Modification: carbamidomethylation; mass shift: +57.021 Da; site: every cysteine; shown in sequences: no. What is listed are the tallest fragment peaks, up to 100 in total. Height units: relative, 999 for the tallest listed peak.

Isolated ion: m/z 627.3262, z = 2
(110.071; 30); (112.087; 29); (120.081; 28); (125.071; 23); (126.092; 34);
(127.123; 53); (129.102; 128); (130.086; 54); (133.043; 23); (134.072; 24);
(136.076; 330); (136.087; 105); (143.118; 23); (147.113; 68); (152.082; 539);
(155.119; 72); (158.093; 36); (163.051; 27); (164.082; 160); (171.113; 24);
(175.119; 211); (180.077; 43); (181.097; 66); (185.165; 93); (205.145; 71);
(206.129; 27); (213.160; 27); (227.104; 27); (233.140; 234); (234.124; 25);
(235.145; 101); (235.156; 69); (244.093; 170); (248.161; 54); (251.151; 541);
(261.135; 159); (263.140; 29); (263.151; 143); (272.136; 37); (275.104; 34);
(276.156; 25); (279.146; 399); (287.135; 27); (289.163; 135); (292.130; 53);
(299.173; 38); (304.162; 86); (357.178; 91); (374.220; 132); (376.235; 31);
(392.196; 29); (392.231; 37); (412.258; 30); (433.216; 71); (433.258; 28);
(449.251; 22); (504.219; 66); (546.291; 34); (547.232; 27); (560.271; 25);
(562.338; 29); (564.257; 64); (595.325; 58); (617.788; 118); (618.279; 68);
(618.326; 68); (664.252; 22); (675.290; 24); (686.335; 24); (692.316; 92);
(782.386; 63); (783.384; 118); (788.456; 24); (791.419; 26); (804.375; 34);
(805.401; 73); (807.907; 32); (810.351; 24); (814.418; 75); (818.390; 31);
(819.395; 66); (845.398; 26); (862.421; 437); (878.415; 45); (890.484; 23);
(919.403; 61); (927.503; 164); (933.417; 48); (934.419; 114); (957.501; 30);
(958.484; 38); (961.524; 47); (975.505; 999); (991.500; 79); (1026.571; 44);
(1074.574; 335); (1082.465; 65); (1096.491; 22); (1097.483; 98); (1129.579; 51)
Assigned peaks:
imm(H) 110.071
imm(R-NH3) 112.087
internal-IG-CO 143.118
a1 152.082
y1-NH3 158.093
internal-IG 171.113
y1 175.119
b1 180.077
internal-VI-CO 185.165
internal-VI 213.160
a2 251.151
b2-H2O 261.135
y2-NH3 272.136
b2 279.146
y2 289.163
internal-GLQ 299.173
b3-H2O 374.220
b3 392.231
internal-IGLQ 412.258
y4 433.216
b4 449.251
y5-NH3 547.232
b5 562.338
y5 564.257
p-H2O 2+ 618.326
y6-NH3 675.290
y6 692.316
y7 805.401
y8-NH3 845.398
y8 862.421
y9-H2O 957.501
y9-NH3 958.484
y9 975.505
y10 1074.574
Proposed peptide: [+42.0106]-HVIGLQMGSNR
Reliability: 99%
Next best: none close
PTMs: acetylation on the N-terminus | Molecular formula: C52H88N18O16S | Mass error: +2.6 ppm | Matched intensity: 53% | Cleavages seen: 9 of 10 | Neutral mass: 1252.638 Da

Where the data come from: The sample comes from Homo sapiens. The sample: clinical group: histologically normal; time: adult; material: prostate; extract: SDS-PAGE gel protein fractionation; method: gel fractionation, LTQ Orbitrap Elite; fraction: 19. Proteins were digested with trypsin. Fragmentation | HCD.